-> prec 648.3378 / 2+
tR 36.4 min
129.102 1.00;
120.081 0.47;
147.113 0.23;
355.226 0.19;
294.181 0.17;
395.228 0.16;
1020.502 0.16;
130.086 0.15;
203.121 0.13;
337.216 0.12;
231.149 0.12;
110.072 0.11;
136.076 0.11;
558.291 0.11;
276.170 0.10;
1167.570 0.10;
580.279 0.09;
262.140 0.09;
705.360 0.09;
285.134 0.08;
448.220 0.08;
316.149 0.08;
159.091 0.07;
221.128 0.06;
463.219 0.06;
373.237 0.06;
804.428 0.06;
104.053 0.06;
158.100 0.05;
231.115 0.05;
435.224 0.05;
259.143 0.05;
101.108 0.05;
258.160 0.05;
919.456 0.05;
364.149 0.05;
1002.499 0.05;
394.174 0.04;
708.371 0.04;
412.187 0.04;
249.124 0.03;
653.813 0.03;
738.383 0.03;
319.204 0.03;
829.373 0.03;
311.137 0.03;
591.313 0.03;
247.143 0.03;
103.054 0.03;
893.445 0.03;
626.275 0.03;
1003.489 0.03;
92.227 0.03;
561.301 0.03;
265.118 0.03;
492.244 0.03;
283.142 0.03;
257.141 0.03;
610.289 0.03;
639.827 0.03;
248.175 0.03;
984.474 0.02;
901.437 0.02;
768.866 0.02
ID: KFTDVFYTFK
How sure: 99%
Modified residues: none | Calculated monoisotopic mass: 1294.6598 Da | Precursor mass error: +1.0 ppm | Bonds covered: 9 of 9 | Protein: Larval serum protein 1 gamma chain (Lsp1gamma, P11997) | Protein positions: 485-494 | Taxon: Drosophila melanogaster | Precursor neutral mass: 1294.661 Da | Residues whose order the peaks leave open: none
Matched peaks: y1 at 147.113, y2 at 294.181, y3 at 395.228, y4 at 558.291, y5 at 705.360, y6 at 804.428, y7 at 919.456, y8 at 1020.502, y9 at 1167.570, b2 at 276.170, b4 at 492.244, b5 at 591.313, b6 at 738.383, b7 at 901.437, b8 at 1002.499, y1-H2O at 129.102, y1-NH3 at 130.086, b2-H2O at 258.160, b2-NH3 at 259.143, b8-H2O at 984.474, a1 at 101.108, a2 at 248.175, precursor-NH3++ at 639.827, internal-FT-CO at 221.128, internal-VF at 247.143, internal-FT at 249.124, internal-YT at 265.118, internal-FY-CO at 283.142, internal-FY at 311.137, internal-TDV at 316.149, internal-FTD at 364.149, internal-FYT-H2O at 394.174, internal-FYT at 412.187, internal-FTDV at 463.219, Imm-F at 120.081, Imm-Y at 136.076

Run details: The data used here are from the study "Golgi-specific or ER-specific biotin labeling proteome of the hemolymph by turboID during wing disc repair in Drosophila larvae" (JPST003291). In terms of species, the sample is from Drosophila melanogaster. Sample details: material: larval hemolymph; genotype: fat body Mgat2-V5-TurboID (Golgi-targeted); treatment: wing disc ablation. Peptides were generated by digestion with trypsin. How were the spectra acquired? On Q Exactive, using HCD.